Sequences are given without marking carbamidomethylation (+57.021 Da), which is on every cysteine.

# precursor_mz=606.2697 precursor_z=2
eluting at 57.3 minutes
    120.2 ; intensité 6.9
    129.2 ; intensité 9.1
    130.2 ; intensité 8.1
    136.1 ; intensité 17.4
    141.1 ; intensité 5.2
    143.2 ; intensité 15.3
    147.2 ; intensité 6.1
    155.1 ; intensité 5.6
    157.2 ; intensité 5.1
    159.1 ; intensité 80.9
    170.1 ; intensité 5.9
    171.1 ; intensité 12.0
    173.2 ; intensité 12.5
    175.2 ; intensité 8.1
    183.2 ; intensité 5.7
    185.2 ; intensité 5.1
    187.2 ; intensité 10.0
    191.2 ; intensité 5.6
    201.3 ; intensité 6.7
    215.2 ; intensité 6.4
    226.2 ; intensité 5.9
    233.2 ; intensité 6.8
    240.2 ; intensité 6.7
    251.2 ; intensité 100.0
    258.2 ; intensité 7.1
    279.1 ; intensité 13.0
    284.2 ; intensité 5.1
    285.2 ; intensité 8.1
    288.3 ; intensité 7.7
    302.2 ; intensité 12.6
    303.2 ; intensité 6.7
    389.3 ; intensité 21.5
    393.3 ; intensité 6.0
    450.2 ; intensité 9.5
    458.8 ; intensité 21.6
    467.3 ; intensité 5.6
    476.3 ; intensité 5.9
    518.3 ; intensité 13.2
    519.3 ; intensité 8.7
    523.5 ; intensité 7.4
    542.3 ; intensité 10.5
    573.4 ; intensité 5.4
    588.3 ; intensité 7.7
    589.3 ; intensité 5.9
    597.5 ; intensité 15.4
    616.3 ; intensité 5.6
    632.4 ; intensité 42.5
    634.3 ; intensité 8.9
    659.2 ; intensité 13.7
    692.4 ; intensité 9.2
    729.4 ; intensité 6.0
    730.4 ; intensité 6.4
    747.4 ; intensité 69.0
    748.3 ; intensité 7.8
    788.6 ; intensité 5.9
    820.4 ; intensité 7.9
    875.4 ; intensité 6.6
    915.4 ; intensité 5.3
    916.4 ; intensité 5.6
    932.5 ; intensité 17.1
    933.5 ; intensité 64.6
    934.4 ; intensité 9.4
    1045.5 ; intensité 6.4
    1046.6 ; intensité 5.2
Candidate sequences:
  DYWDNETRI | 99%
Chemical formula: C53H74N14O19; Error: -0.5 ppm; Intensity explained: 57%; Cleavages seen: 6 of 8; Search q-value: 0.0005; From protein: Uncharacterized protein (SPN3US_0225, G5DEW8); Neutral mass: 1210.525 Da; Stretches of unproven order: D1-Y2, R8-I9
Explained peaks:
- 136.1: immonium Y
- 159.1: immonium W
- 251.2: a(2)
- 279.1: b(2)
- 288.3: y(2)
- 389.3: y(3)
- 467.3: y(7)^2
- 518.3: y(4)
- 597.5: parent-H2O^2
- 632.4: y(5)
- 729.4: y(6)-H2O
- 730.4: y(6)-NH3
- 747.4: y(6)
- 748.3: y(6) 13C
- 915.4: y(7)-H2O
- 916.4: y(7)-NH3
- 933.5: y(7)
- 934.4: y(7) 13C

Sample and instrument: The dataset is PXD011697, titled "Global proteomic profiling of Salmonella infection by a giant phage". Sample species: Salmonella phage SPN3US. Experimental condition: material: cells; medium: M9CA medium with glucose. The digestion used trypsin. The peptides were measured on Orbitrap Fusion Lumos. Expect fragment mass errors of up to 0.5 m/z.